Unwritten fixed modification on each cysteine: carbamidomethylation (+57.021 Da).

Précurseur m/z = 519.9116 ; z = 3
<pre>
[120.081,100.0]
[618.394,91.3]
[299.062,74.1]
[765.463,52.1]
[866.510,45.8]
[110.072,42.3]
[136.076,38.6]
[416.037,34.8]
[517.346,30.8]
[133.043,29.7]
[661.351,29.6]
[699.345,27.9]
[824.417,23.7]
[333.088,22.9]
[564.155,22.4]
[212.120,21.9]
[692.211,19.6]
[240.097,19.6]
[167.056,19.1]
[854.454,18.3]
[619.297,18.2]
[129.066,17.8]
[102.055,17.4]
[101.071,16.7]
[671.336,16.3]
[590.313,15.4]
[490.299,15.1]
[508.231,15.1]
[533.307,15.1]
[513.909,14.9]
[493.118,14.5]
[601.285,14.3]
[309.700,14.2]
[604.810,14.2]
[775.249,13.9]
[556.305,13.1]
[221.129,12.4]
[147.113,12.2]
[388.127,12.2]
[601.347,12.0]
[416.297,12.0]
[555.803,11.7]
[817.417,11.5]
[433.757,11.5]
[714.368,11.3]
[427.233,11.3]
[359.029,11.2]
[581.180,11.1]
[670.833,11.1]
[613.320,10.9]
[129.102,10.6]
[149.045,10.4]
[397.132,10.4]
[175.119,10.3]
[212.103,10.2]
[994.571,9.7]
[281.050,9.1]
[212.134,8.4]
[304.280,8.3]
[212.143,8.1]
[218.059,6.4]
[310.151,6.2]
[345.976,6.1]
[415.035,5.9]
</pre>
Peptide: CGDCAQTFTTLRK
Certainty: very high, 99%
Other contenders: none
Mods: only the fixed ones; Calculated mass: 1556.7075 Da; Explained intensity: 50%; From protein: Zinc finger and BTB domain-containing protein 4 (ZBTB4, Q9P1Z0); Protein positions: 728-740; Order not shown by the fragments: L11-R12
Peak assignments: imm. Q at 101.071; imm. F at 120.081; y1-H2O at 129.102; a1 at 133.043; y1 at 147.113; b2 at 218.059; y5++ at 309.700; b3 at 333.088; y3 at 416.297; y7++ at 433.757; b4 at 493.118; precursor-H2O+++ at 513.909; y4 at 517.346; y9++ at 533.307; b5 at 564.155; y10-NH3++ at 604.810; y10++ at 613.320; y5 at 618.394; y11++ at 670.833; y11++ isotope at 671.336; b6 at 692.211; y12++ at 699.345; y6 at 765.463; b7-H2O at 775.249; y7 at 866.510; y8 at 994.571

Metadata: Material from Homo sapiens was analysed. Peptides were produced with trypsin as the protease. The spectra were recorded with HCD fragmentation.